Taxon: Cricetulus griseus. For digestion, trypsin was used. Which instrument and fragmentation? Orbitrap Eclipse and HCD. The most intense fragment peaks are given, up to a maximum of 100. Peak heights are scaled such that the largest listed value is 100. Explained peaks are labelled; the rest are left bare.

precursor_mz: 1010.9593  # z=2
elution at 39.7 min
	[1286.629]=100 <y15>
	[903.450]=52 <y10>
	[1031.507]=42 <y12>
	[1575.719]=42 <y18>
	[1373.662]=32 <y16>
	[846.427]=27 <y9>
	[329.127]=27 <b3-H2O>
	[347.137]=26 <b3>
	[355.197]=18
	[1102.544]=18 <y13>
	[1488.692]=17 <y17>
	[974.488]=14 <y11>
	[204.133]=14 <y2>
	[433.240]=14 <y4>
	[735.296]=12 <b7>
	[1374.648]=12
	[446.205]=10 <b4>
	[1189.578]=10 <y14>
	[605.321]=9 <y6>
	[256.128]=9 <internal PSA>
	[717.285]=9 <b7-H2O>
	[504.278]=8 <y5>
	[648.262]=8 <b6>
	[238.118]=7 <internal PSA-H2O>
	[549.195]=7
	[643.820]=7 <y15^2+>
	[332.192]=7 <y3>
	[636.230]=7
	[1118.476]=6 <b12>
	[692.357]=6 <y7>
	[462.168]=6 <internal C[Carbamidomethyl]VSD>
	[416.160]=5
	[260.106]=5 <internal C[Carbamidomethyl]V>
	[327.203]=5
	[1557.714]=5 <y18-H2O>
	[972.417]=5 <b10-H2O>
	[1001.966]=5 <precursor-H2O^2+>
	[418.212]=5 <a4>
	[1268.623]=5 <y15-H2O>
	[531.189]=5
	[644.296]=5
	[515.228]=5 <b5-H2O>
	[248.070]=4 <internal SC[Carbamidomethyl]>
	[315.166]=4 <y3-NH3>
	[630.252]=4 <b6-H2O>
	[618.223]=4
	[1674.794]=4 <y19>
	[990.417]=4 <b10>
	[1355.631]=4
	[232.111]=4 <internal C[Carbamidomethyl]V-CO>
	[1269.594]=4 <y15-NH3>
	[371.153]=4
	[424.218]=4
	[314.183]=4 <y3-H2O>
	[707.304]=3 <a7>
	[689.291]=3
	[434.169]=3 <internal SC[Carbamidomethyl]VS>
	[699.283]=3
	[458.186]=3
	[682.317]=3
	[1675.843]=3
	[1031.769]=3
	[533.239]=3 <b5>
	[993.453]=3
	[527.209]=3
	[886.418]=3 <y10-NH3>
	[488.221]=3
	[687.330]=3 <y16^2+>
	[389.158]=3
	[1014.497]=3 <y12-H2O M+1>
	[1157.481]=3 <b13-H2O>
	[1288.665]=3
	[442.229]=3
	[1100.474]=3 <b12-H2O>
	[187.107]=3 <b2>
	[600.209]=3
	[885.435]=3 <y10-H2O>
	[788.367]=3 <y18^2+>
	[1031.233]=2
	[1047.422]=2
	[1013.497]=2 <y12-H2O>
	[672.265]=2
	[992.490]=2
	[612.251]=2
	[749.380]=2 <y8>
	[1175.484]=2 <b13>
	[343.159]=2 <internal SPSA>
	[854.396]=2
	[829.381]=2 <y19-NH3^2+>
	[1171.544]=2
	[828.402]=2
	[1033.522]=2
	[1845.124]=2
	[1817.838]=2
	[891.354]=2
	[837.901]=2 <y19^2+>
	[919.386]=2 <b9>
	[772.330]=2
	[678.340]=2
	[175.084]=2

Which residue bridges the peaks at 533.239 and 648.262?
The separation is 115.023, consistent with aspartate (D) at residue mass 115.027.

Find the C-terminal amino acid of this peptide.
K = lysine.

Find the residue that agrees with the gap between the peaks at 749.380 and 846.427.
Taking the difference yields 97.047, in agreement with proline (P), residue mass 97.053.

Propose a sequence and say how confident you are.
#1 VSC[Carbamidomethyl]VSDSPSAGAGPGSTATQGK	almost certain, 99%

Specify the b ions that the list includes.
b2, b3, b4, b5, b6, b7, b9, b10, b12 and b13.

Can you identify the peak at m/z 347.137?
m/z 347.137 is b3: the first 3 residues (VSC), charge 1+.

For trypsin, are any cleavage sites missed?
No missed sites.